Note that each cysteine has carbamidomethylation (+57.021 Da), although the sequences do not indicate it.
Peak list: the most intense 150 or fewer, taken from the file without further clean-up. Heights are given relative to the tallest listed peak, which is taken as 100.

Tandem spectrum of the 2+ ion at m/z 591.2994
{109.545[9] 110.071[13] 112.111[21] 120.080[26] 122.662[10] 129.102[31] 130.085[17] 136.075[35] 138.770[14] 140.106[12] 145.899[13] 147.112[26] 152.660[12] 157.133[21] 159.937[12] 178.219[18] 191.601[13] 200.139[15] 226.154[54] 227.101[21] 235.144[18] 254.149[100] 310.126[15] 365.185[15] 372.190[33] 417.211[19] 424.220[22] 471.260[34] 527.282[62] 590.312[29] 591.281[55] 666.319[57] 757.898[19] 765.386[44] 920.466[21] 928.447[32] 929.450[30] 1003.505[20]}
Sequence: (+26.02)-LNYVNQNYK, probability 85%
PTMs: an acetaldehyde adduct on the N-terminus; Calculated monoisotopic mass: 1180.5877 Da; Precursor error: -2.9 ppm; Explained intensity: 49%; Cleavages seen: 6 of 8; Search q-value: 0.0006; Species: Flavobacterium johnsoniae; Precursor neutral mass: 1180.584 Da
Matched peaks: 112.111 = a1; 129.102 = y1-H2O; 130.085 = y1-NH3; 136.075 = imm. Y; 140.106 = b1; 147.112 = y1; 226.154 = a2; 254.149 = b2; 417.211 = b3; 424.220 = y3; 666.319 = y5; 765.386 = y6; 928.447 = y7; 929.450 = y7 M+1

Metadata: Sample: Flavobacterium johnsoniae UW101. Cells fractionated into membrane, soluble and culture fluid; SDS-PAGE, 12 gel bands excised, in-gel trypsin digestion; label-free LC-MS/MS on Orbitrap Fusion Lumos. Sample conditions: strain: UW101; extract: SDS-PAGE gel bands, trypsin digest. Proteins were proteolysed with trypsin. For these measurements the instrument was Orbitrap Fusion Lumos.